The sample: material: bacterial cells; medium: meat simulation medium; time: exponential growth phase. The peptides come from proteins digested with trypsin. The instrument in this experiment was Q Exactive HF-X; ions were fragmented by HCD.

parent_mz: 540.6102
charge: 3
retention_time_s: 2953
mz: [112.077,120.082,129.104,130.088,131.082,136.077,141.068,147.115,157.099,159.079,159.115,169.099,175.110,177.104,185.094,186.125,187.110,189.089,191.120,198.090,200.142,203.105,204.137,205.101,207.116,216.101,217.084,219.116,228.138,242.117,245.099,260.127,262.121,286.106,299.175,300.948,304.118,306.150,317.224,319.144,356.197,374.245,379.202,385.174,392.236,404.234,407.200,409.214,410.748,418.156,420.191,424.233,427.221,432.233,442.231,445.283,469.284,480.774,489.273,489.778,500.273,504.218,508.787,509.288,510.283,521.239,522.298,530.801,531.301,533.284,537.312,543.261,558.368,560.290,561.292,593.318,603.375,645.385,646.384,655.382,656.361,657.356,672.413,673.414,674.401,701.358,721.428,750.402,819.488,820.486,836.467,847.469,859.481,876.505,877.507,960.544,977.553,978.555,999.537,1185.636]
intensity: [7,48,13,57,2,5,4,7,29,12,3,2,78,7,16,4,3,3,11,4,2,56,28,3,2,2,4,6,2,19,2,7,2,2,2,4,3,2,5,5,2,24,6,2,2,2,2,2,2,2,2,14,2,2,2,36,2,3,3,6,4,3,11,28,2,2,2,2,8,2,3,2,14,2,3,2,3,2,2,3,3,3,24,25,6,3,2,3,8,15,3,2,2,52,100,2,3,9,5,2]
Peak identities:
- y1, 147.12
- y3, 409.21
- y4, 537.31
- y6, 721.43
- y7, 836.47
- y8, 999.54
- y8^2, 500.27
- y10, 1185.64
- y10^2, 593.32
- y12^2, 701.36
- b2, 219.12
- b3, 306.15
- y1-18, 129.10
- y1-17, 130.09
- b5-18, 504.22
- a2, 191.12
- imm F, 120.08
- imm Y, 136.08
Top candidate: FASESVYN(+0.98)AIKFDK
Probability correct: 0.85
Not ruled out: anything else (confidence 0.15)
Elemental formula: C75H110N16O24
Intensity explained: 19%
Bonds covered: 9 of 13
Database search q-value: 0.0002
Order taken from the database: F1-A2, S5-V6, A9-I10, F12-D13